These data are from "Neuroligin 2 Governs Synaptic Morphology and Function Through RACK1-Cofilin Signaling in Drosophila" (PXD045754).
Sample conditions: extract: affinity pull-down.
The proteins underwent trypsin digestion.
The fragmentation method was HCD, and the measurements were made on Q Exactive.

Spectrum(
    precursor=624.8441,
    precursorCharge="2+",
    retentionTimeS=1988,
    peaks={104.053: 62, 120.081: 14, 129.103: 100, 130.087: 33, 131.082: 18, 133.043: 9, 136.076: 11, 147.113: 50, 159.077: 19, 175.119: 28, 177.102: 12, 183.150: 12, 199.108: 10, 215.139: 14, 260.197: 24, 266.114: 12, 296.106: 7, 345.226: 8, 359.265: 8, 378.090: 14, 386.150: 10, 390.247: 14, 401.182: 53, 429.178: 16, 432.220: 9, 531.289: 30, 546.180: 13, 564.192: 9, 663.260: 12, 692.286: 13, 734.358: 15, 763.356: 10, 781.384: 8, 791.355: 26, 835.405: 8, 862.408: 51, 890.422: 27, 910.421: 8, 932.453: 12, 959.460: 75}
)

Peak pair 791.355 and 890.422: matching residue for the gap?
The match is valine (V): gap 99.067, residue mass 99.068.

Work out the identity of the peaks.
147.11	y1+ +K
260.20	y2+ +I
359.27	y3+ +V
692.29	b6+
791.36	b7+ +V
890.42	b8+ +V
129.10	y1-H2O+
130.09	y1-NH3+
763.36	a7+
378.09	internal C[Carbamidomethyl]GC[Carbamidomethyl]
133.04	immonium C(cam)

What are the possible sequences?
KVC[Carbamidomethyl]GC[Carbamidomethyl]SVVVIK
Match confidence: confident, 99%